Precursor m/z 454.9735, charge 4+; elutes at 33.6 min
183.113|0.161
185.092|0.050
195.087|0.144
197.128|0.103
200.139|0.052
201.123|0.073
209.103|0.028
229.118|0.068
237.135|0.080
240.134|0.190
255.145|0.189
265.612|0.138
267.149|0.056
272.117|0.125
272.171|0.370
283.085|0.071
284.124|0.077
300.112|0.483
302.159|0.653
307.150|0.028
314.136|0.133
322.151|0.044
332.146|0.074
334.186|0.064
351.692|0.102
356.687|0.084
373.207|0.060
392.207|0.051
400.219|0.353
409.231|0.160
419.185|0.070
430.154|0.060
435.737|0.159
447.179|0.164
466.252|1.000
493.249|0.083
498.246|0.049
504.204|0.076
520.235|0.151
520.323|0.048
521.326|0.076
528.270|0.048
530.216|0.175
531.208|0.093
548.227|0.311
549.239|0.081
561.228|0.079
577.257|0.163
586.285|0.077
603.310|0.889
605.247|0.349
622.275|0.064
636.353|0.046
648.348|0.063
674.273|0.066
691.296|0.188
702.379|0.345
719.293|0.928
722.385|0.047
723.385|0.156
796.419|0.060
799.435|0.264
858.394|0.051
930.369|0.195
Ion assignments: 272.171 = y2, 409.231 = y3, 466.252 = y4, 603.310 = y5, 302.159 = y5²⁺, 702.379 = y6, 351.692 = y6²⁺, 799.435 = y7, 400.219 = y7²⁺, 267.149 = y7³⁺, 435.737 = y8²⁺, 493.249 = y9²⁺, 300.112 = b2, 447.179 = b3, 548.227 = b4, 605.247 = b5, 719.293 = b6, 255.145 = y2-NH3, 392.207 = y3-NH3, 586.285 = y5-NH3, 283.085 = b2-NH3, 430.154 = b3-NH3, 530.216 = b4-H2O, 265.612 = b4-H2O²⁺, 930.369 = b8-NH3, 549.239 = b10-H2O²⁺, 272.117 = a2, 419.185 = a3, 520.235 = a4, 577.257 = a5, 691.296 = a6, 195.087 = int. HG, 197.128 = int. PV, 201.123 = int. LD-CO, 229.118 = int. LD, 237.135 = int. VH, 284.124 = int. DAP, 332.146 = int. HGH, 334.186 = int. PVH, 528.270 = int. PVHGH
Peptide: C[Pyro-carbamidomethyl]RFTGNLDAPVHGHPR
Probability: 0.75

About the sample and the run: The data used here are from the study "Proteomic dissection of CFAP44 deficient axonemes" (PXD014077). Species: Leishmania mexicana MHOM/GT/2001/U1103. Conditions of this sample: strain: MHOM/GT/2001/U1103 Cas9 T7; material: flagellar skeletons (axonemes) of promastigotes; genotype: parental (Cas9 T7); extract: detergent- and salt-insoluble flagellar skeleton fraction. The sample was digested using trypsin. Peptides were fragmented with HCD and the spectra were recorded on Q Exactive.